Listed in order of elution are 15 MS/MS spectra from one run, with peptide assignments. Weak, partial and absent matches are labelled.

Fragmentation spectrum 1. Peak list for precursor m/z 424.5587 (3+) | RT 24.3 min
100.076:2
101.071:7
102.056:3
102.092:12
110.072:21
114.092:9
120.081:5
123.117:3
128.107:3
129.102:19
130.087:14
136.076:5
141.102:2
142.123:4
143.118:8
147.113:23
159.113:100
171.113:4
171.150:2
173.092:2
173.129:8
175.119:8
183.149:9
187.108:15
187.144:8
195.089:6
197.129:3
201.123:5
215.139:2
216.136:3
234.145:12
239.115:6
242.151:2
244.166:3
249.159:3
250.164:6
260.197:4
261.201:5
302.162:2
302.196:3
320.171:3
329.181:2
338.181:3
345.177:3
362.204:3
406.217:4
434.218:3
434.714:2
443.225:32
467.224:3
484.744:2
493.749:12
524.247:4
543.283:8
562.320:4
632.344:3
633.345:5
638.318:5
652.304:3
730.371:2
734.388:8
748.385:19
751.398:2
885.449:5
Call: SVVTHGESLQSK
Est. probability: 99%
Alternatives: none
PTMs: none | Precursor mass error: +2.0 ppm | Intensity explained: 70% | Bond coverage: 8 of 11 | Precursor neutral mass: 1270.654 Da
Explained peaks: a2 = 159.113 | y8++ = 443.225 | y1 = 147.113 | imm. H = 110.072 | y1-H2O = 129.102 | y7 = 748.385 | b2 = 187.108 | y1-NH3 = 130.087 | y9++ = 493.749 | y2 = 234.145 | int. VT-CO = 173.129 | y10++ = 543.283 | imm. Q = 101.071 | int. TH = 239.115 | int. HG = 195.089 | int. VT = 201.123 | y8 = 885.449 | y5 = 562.320 | y8-H2O++ = 434.218 | int. VTH = 338.181 | int. VTH-H2O = 320.171 | y2-H2O = 216.136 | y3-NH3 = 345.177 | imm. E = 102.056 | y3 = 362.204 | y9-H2O++ = 484.744 | int. LQ = 242.151 | y3-NH3++ = 173.092 | y8-NH3++ = 434.714 | int. SLQ = 329.181 | y7-H2O = 730.371

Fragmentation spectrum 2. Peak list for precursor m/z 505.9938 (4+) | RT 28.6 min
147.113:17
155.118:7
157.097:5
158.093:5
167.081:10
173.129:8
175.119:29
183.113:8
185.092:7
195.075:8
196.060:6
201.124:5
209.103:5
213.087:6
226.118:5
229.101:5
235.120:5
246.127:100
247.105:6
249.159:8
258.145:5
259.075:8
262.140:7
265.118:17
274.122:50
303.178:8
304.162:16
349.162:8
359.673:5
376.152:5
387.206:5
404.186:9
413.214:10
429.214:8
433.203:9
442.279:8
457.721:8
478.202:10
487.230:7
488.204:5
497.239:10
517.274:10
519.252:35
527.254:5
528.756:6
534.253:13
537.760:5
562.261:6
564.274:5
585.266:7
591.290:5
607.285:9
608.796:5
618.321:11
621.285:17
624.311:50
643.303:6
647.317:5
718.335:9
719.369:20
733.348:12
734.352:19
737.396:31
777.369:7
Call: IYHAHVN[Deamidated]HTAASPSTEER
Est. probability: 85%
Alternatives: none
PTMs: deamidation on N7 | Precursor mass error: +3.1 ppm | Intensity explained: 19% | Bond coverage: 9 of 17 | From protein: Isoform b of Glycogenin-1 (gyg-1, H2KYQ5-2) | Protein positions: 237-254 | Species: Caenorhabditis elegans | Precursor neutral mass: 2019.946 Da
Explained peaks: y1 = 175.119 | y5 = 621.285 | y2 = 304.162 | y4 = 534.253 | y3 = 433.203 | y6 = 718.335 | a2 = 249.159 | b8++ = 487.230 | b9-H2O++ = 528.756 | b12-H2O++ = 643.303 | y1-NH3 = 158.093 | b9++ = 537.760 | b11++ = 608.796 | y6++ = 359.673 | b10-H2O++ = 564.274

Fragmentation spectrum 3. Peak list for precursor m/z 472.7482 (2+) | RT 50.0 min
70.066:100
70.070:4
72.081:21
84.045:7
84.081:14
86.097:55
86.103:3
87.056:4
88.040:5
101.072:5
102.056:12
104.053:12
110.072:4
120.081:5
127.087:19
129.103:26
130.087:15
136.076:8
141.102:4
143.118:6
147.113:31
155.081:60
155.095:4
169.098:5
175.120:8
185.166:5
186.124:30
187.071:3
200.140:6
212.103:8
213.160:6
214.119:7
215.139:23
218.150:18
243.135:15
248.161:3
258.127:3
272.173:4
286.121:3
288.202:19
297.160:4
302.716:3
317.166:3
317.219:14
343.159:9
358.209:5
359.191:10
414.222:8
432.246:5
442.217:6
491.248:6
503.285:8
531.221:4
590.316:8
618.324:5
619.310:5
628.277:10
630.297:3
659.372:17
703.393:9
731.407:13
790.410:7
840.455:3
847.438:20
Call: PGMGVADVAK
Est. probability: 99%
Alternatives: none
PTMs: none | Precursor mass error: +2.3 ppm | Intensity explained: 56% | Bond coverage: 8 of 9 | From protein: HMG box domain-containing protein (hmg-1.1, G5EFV4) | Protein positions: 49-58 | Species: Caenorhabditis elegans | Precursor neutral mass: 943.482 Da
Explained peaks: imm. P = 70.066 | b2 = 155.081 | y1 = 147.113 | y1-H2O = 129.103 | imm. V = 72.081 | y9 = 847.438 | a2 = 127.087 | y2 = 218.150 | y7 = 659.372 | y1-NH3 = 130.087 | imm. K-NH3 = 84.081 | y3 = 317.219 | imm. M = 104.053 | b7 = 628.277 | int. GVAD = 343.159 | y5 = 503.285 | y8 = 790.410 | y2-H2O = 200.140 | b5 = 442.217 | y4 = 432.246 | imm. D = 88.040 | int. AD = 187.071 | a3 = 258.127 | b3 = 286.121

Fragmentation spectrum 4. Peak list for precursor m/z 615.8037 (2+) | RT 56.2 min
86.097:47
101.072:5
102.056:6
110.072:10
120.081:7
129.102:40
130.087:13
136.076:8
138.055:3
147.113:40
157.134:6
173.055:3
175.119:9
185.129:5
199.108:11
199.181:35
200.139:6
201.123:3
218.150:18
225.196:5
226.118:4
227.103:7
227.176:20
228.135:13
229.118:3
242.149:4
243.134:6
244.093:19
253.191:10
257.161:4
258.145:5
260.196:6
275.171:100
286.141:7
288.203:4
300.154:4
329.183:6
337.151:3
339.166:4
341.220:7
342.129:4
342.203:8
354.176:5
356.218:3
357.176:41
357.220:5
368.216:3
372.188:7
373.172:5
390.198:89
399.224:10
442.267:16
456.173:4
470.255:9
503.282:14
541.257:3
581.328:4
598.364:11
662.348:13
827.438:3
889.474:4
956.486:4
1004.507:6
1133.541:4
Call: PEDNISASELR
Est. probability: 85%
Alternatives: none
PTMs: none | Precursor mass error: +3.3 ppm | Intensity explained: 15% | Bond coverage: 7 of 10 | From protein: Aminopeptidase (anp-1, Q22317) | Protein positions: 75-85 | Species: Caenorhabditis elegans | Precursor neutral mass: 1229.593 Da
Explained peaks: imm. L/I = 86.097 | y6 = 662.348 | a2 = 199.108 | y1 = 175.119 | b2 = 227.103 | imm. E = 102.056 | y9 = 1004.507 | y10 = 1133.541 | b4 = 456.173 | y8 = 889.474 | y2 = 288.203 | b3 = 342.129

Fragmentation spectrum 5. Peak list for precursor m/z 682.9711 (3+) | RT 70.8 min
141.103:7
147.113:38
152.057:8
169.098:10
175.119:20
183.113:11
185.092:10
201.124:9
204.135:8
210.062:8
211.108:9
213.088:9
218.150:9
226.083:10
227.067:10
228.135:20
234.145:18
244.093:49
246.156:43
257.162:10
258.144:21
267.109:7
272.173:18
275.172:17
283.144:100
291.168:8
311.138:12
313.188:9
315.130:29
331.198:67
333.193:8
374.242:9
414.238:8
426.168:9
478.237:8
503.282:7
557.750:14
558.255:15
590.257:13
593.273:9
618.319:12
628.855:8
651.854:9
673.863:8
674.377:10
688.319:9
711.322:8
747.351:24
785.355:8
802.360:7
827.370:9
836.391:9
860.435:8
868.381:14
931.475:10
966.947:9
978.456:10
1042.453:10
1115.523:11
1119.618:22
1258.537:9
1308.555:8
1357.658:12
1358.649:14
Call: FYDQAIEHSQDAYM[Oxidation]PSK at M+1
Est. probability: 99%
Alternatives: none
PTMs: oxidation on M14 | Intensity explained: 40% | Bond coverage: 11 of 16 | From protein: S5 DRBM domain-containing protein (sel-1, G5EFG0) | Protein positions: 613-629 | Species: Caenorhabditis elegans | Precursor neutral mass: 2045.891 Da (M+1 peak)
Explained peaks: a2 = 283.144 | y3 = 331.198 | y1 = 147.113 | int. DQA = 315.130 | y2 = 234.145 | y15++ = 868.381 | y10++ = 590.257 | b2 = 311.138 | y9-CH4SO = 978.456 | y9 = 1042.453 | y15-CH4SO++ = 836.391 | y7 = 827.370 | y3-H2O = 313.188 | b3 = 426.168 | y4-CH4SO = 414.238 | y4 = 478.237 | y11 = 1308.555 | y12++ = 711.322 | y14-NH3++ = 802.360

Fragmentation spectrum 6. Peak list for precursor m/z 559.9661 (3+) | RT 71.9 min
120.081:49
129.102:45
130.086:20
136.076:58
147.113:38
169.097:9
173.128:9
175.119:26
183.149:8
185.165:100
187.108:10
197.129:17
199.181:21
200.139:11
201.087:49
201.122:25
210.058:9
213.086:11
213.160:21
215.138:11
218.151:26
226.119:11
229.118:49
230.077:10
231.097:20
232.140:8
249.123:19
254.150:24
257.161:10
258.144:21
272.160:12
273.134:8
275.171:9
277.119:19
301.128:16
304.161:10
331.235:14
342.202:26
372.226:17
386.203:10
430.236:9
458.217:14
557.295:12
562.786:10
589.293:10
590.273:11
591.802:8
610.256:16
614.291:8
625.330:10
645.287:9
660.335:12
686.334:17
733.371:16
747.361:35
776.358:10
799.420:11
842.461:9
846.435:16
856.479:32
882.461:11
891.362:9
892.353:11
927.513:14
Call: LVTN[Deamidated]GQHAPLLEEQK
Est. probability: 85%
Alternatives: none
PTMs: deamidation on N4 | Precursor mass error: +1.9 ppm | Intensity explained: 29% | Bond coverage: 6 of 14 | From protein: Fibronectin type-III domain-containing protein (let-805, Q9UB28) | Protein positions: 3945-3959 | Species: Caenorhabditis elegans | Precursor neutral mass: 1676.876 Da
Explained peaks: a2 = 185.165 | y1-H2O = 129.102 | y1 = 147.113 | y7 = 856.479 | b2 = 213.160 | y2-NH3 = 258.144 | y1-NH3 = 130.086 | y13++ = 733.371 | y8 = 927.513 | y2-H2O = 257.161 | y3-H2O = 386.203 | y11++ = 625.330 | y2 = 275.171

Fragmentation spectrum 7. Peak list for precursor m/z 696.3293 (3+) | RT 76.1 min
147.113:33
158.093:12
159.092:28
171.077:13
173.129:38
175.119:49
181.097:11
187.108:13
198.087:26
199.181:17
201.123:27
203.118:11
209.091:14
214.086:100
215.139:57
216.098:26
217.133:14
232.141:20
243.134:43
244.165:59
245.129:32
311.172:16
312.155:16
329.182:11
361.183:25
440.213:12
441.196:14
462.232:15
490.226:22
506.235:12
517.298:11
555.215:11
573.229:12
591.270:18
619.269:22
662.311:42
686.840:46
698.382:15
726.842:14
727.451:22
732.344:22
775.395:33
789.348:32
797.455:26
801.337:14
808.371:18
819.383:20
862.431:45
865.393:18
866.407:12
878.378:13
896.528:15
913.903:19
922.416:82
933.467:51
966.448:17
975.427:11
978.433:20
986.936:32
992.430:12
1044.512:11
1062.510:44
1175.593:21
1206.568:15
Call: LENNYNRTDFSLEEGER at M+1
Est. probability: 90%
Alternatives: none
PTMs: none | Intensity explained: 29% | Bond coverage: 11 of 16 | Precursor neutral mass: 2085.966 Da (M+1 peak)
Explained peaks: y15++ = 922.416 | a2 = 215.139 | y1 = 175.119 | b2 = 243.134 | y16++ = 986.936 | y3 = 361.183 | y4 = 490.226 | y5 = 619.269 | y7 = 819.383 | y15-NH3++ = 913.903 | y13++ = 808.371 | y14++ = 865.393 | y8 = 966.448 | y12++ = 726.842 | y1-NH3 = 158.093 | y3++ = 181.097 | a3 = 329.182

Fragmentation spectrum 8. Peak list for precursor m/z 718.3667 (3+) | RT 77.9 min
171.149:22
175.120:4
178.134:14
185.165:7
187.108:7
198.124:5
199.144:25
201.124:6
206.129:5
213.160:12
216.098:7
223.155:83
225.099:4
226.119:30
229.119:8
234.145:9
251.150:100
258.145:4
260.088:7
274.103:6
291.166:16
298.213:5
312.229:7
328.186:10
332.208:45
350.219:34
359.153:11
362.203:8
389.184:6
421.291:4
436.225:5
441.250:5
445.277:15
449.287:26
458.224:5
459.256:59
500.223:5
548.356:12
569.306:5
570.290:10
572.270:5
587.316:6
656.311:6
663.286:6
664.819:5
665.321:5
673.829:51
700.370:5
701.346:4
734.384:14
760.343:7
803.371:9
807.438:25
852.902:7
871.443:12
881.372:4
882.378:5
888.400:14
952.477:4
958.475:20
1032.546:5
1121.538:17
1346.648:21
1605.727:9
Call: HLVVVSGDPQYSHFQPAGSK
Est. probability: 99%
Alternatives: none
PTMs: none | Precursor mass error: +3.8 ppm | Intensity explained: 85% | Bond coverage: 14 of 19 | From protein: CABIT domain-containing protein (lin-24, Q17410) | Protein positions: 48-67 | Species: Caenorhabditis elegans | Precursor neutral mass: 2152.078 Da
Explained peaks: b2 = 251.150 | a2 = 223.155 | y5 = 459.256 | y12++ = 673.829 | b3-H2O = 332.208 | b3 = 350.219 | int. PQ = 226.119 | b4 = 449.287 | int. VV = 199.144 | b8 = 807.438 | int. VV-CO = 171.149 | y12 = 1346.648 | y9 = 958.475 | y10 = 1121.538 | y3 = 291.166 | y7 = 734.384 | b5 = 548.356 | y8 = 871.443 | int. LV = 213.160 | y6-NH3 = 570.290 | y2 = 234.145 | y15++ = 803.371 | y15 = 1605.727 | y4 = 362.203 | int. LV-CO = 185.165 | int. LVV = 312.229 | int. SGD = 260.088 | int. AGS = 216.098 | y16++ = 852.902 | int. PQYSHF = 760.343 | int. VS = 187.108 | y6 = 587.316 | int. PQY = 389.184 | int. PQ-CO = 198.124 | y6-H2O = 569.306 | y8++ = 436.225 | b10 = 1032.546 | y5-H2O = 441.250 | int. VVV = 298.213 | y12-NH3++ = 665.321 | y12-H2O++ = 664.819 | int. SHFQ = 500.223 | b13-H2O++ = 701.346 | a4 = 421.291 | int. SH = 225.099

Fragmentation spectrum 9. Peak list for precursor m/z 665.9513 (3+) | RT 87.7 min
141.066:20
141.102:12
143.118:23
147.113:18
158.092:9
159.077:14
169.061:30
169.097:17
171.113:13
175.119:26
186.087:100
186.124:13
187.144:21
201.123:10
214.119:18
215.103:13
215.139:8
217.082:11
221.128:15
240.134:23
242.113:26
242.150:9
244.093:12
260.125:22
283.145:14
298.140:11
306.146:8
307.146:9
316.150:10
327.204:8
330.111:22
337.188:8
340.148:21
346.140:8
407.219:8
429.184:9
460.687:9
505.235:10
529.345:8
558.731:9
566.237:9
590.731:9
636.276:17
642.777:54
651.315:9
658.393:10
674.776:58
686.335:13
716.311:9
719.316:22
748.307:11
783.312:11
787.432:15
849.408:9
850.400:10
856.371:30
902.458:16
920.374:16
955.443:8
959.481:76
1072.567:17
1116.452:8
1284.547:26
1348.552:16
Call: unknown
Precursor neutral mass: 1994.832 Da

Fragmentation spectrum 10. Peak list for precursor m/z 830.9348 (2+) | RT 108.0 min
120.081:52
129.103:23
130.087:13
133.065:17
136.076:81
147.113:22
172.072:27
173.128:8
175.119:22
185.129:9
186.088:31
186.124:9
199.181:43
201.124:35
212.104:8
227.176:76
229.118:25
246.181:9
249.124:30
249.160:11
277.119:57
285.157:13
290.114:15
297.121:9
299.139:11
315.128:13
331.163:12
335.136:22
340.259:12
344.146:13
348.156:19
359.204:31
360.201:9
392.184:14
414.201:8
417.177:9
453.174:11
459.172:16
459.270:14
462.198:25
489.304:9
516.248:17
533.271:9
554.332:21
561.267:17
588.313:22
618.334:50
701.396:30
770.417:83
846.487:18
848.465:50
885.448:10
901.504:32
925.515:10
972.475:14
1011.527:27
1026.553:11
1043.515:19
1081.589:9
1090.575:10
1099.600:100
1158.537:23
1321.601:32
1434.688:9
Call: FEANVPTPSVEQTLK at M+1
Est. probability: 99%
Alternatives: none
PTMs: none | Intensity explained: 30% | Bond coverage: 7 of 14 | From protein: BRO1 domain-containing protein (ego-2, H8ESG1) | Protein positions: 60-74 | Species: Caenorhabditis elegans | Precursor neutral mass: 1659.855 Da (M+1 peak)
Explained peaks: y10 = 1099.600 | b2 = 277.119 | imm. F = 120.081 | y8 = 901.504 | a2 = 249.124 | b4 = 462.198 | y1-H2O = 129.103 | y1 = 147.113 | b3 = 348.156 | b5 = 561.267 | y1-NH3 = 130.087 | int. EAN = 315.128 | int. ANV = 285.157 | int. EAN-H2O = 297.121 | y10-H2O = 1081.589 | a5 = 533.271 | y4 = 489.304 | int. EANV = 414.201

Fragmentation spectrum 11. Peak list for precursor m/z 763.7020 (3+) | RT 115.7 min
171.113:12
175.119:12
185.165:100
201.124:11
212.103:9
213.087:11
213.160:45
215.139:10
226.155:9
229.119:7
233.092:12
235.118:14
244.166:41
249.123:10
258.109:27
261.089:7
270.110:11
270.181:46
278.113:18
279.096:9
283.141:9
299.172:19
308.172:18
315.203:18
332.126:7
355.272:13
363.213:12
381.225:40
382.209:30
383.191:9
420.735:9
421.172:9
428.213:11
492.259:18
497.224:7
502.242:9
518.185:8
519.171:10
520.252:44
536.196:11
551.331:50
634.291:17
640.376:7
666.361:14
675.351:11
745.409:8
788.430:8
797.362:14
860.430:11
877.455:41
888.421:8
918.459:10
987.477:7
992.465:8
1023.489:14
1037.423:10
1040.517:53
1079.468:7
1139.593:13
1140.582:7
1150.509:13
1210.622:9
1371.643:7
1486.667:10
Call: none found
Precursor neutral mass: 2288.084 Da

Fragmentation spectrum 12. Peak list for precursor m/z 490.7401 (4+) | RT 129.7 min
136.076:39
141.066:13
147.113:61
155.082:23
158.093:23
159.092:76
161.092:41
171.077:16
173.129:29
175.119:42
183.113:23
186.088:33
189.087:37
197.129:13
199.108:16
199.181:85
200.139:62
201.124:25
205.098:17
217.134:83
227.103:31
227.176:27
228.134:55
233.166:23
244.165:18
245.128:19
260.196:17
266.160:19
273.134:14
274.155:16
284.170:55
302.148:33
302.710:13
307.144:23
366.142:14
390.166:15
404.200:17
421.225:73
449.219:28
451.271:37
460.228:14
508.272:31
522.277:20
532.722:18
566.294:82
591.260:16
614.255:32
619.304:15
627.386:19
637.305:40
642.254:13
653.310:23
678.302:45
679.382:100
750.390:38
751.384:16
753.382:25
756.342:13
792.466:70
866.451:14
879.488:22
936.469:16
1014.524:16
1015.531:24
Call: FGPFFGANANWLDTHHK at M+1
Est. probability: 99%
Alternatives: none
PTMs: none | Intensity explained: 27% | Bond coverage: 11 of 16 | From protein: DUF19 domain-containing protein (nspg-9, O17954) | Protein positions: 224-240 | Species: Caenorhabditis elegans | Precursor neutral mass: 1958.931 Da (M+1 peak)
Explained peaks: imm. W = 159.092 | y3 = 421.225 | y1 = 147.113 | y2 = 284.170 | y5 = 637.305 | y6 = 750.390 | b3 = 302.148 | b4 = 449.219 | b6 = 653.310 | y4 = 522.277 | y2-H2O = 266.160 | b2 = 205.098 | y3-NH3 = 404.200 | y7 = 936.469 | a3 = 274.155 | y7-NH3++ = 460.228

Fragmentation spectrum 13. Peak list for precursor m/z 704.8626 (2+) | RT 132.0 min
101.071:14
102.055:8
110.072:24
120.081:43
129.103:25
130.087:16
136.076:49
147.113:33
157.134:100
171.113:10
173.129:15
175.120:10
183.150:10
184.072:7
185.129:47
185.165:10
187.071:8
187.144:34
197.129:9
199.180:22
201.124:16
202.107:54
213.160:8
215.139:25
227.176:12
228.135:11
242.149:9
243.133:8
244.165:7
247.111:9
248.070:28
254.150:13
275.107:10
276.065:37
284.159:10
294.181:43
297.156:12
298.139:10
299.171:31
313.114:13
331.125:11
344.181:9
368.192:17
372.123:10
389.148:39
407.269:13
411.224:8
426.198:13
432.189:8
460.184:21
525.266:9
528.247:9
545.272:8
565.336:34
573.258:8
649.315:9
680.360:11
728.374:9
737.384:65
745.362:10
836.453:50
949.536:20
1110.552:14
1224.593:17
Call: AIN[Deamidated]C[Carbamidomethyl]LVGDGTIFK
Est. probability: 98%
Alternatives: none
PTMs: deamidation on N3 and carbamidomethylation on C4 | Precursor mass error: +2.7 ppm | Intensity explained: 58% | Bond coverage: 9 of 12 | From protein: Thioredoxin domain-containing protein (erp-44.1, Q304D5) | Protein positions: 304-316 | Species: Caenorhabditis elegans | Precursor neutral mass: 1407.711 Da
Explained peaks: a2 = 157.134 | y7 = 737.384 | y8 = 836.453 | b2 = 185.129 | imm. F = 120.081 | y2 = 294.181 | int. IN[Deamidated]C[Carbamidomethyl] = 389.148 | int. N[Deamidated]C[Carbamidomethyl] = 276.065 | int. TI-CO = 187.144 | y5 = 565.336 | y1 = 147.113 | int. N[Deamidated]C[Carbamidomethyl]-CO = 248.070 | y1-H2O = 129.103 | int. TI = 215.139 | b4 = 460.184 | y9 = 949.536 | y11 = 1224.593 | y1-NH3 = 130.087 | y3 = 407.269 | int. GDGT = 331.125 | y6 = 680.360 | int. LV-CO = 185.165 | int. TI-H2O = 197.129 | int. LV = 213.160 | a4 = 432.189

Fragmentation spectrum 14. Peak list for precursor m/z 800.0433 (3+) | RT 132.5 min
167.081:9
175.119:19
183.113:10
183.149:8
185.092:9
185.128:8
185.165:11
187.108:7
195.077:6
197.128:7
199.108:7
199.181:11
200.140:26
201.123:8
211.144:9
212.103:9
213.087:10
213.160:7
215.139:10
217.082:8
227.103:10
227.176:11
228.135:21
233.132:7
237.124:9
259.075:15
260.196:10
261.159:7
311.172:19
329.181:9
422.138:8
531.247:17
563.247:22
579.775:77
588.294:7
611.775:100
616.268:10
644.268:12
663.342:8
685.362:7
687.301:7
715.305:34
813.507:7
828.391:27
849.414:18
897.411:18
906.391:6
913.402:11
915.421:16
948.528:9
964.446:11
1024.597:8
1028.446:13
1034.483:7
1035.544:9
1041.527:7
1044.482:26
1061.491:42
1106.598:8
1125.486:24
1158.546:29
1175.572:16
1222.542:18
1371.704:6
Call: FETEHAISFIPPDGEYELM[Oxidation]R at M+1
Est. probability: 90%
Alternatives: none
PTMs: oxidation on M19 | Intensity explained: 57% | Bond coverage: 9 of 19 | From protein: AP-2 complex subunit mu (dpy-23, P35603) | Protein positions: 261-280 | Species: Caenorhabditis elegans | Precursor neutral mass: 2397.108 Da (M+1 peak)
Explained peaks: y10++ = 611.775 | y10-CH4SO++ = 579.775 | y9-CH4SO = 1061.491 | b6 = 715.305 | y10-CH4SO = 1158.546 | b7 = 828.391 | b9-H2O = 1044.482 | y9 = 1125.486 | y9++ = 563.247 | y1 = 175.119 | y7-CH4SO = 849.414 | y10 = 1222.542 | b8-H2O = 897.411 | y9-CH4SO++ = 531.247 | b10 = 1175.572 | b8 = 915.421 | y8 = 1028.446 | b5 = 644.268 | y7 = 913.402 | b10++ = 588.294

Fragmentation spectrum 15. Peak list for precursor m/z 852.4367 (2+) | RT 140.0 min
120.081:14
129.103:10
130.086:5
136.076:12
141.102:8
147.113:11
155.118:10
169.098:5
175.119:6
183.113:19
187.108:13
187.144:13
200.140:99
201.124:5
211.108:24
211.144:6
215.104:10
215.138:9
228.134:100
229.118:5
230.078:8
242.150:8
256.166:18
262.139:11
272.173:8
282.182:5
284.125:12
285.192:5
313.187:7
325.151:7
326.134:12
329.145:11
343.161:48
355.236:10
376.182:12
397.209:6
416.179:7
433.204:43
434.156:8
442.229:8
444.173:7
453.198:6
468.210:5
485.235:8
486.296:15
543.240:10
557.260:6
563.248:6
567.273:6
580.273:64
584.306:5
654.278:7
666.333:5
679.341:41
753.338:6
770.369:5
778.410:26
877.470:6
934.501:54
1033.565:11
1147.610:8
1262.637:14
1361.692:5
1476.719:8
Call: NLDVDNVGVVVFGNDK
Est. probability: 99%
Alternatives: none
PTMs: none | Precursor mass error: +3.7 ppm | Intensity explained: 77% | Bond coverage: 14 of 15 | From protein: ATP synthase subunit alpha, mitochondrial (atp-1, Q9XXK1) | Protein positions: 93-108 | Species: Caenorhabditis elegans | Precursor neutral mass: 1702.859 Da
Explained peaks: b2 = 228.134 | a2 = 200.140 | y5 = 580.273 | y9 = 934.501 | b3 = 343.161 | y4 = 433.204 | y6 = 679.341 | y7 = 778.410 | b2-NH3 = 211.108 | int. VGV = 256.166 | y12 = 1262.637 | imm. F = 120.081 | int. DV-CO = 187.108 | y3 = 376.182 | b3-NH3 = 326.134 | y1 = 147.113 | y2 = 262.139 | y10 = 1033.565 | int. VDN = 329.145 | y1-H2O = 129.103 | int. DV = 215.104 | int. VGVV = 355.236 | b4 = 442.229 | int. DN = 230.078 | y11 = 1147.610 | int. DVDN = 444.173 | b3-H2O = 325.151 | b6-NH3 = 654.278 | y4-NH3 = 416.179 | y8 = 877.470 | y5-NH3 = 563.248 | b5 = 557.260 | b7-NH3 = 753.338 | y1-NH3 = 130.086 | int. LD-CO = 201.124 | int. LD = 229.118 | b7 = 770.369

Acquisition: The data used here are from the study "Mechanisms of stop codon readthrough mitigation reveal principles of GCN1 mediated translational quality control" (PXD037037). The study covers Caenorhabditis elegans and Homo sapiens. The proteins were cleaved with trypsin. Spectra were acquired by HCD fragmentation; the instrument was Q Exactive HF.